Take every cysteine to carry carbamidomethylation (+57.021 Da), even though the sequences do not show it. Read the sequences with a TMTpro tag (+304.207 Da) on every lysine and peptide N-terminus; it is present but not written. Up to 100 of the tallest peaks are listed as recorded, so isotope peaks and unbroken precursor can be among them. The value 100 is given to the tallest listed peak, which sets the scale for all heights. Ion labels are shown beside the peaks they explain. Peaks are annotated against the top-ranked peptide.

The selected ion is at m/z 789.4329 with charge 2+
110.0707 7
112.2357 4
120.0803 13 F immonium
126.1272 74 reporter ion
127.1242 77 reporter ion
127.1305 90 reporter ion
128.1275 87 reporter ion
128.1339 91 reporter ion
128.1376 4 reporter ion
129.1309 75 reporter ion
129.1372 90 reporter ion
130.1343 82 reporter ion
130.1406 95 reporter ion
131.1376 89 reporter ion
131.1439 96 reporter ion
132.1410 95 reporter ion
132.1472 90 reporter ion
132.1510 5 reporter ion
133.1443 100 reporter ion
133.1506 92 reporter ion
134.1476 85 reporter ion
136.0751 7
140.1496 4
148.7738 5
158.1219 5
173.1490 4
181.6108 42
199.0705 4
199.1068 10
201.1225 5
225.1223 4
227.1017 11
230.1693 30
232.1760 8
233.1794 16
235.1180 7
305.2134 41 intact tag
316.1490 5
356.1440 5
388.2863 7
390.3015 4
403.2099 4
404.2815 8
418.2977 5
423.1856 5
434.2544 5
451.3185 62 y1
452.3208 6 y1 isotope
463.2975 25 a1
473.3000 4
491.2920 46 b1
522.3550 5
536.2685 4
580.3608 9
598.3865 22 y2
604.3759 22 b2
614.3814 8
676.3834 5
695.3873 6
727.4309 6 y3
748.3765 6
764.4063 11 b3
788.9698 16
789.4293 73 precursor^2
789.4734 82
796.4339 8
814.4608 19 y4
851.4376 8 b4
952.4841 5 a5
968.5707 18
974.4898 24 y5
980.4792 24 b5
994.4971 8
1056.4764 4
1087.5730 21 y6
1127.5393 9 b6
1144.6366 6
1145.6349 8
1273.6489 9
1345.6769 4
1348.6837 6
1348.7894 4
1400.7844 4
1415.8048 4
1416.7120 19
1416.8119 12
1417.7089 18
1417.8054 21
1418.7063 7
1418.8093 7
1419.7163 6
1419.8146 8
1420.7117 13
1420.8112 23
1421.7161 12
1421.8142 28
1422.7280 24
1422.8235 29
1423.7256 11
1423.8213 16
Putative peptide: WLCSEFK
Confidence: 99%
Formula: C61[13C]14H114N12[15N]4O18S
Calculated mass: 1576.8569 Da
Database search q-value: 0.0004
Source protein: Tyrosyl-DNA phosphodiesterase 1 (TDP1, Q9NUW8)
Position in protein: 411-417
Organism: Homo sapiens
Neutral mass: 1576.851 Da

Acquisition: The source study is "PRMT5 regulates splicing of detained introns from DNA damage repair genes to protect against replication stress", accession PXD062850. Sampled organism(s): Homo sapiens. Protease for the digest: trypsin. The fragmentation method was HCD, and the measurements were made on Orbitrap Eclipse.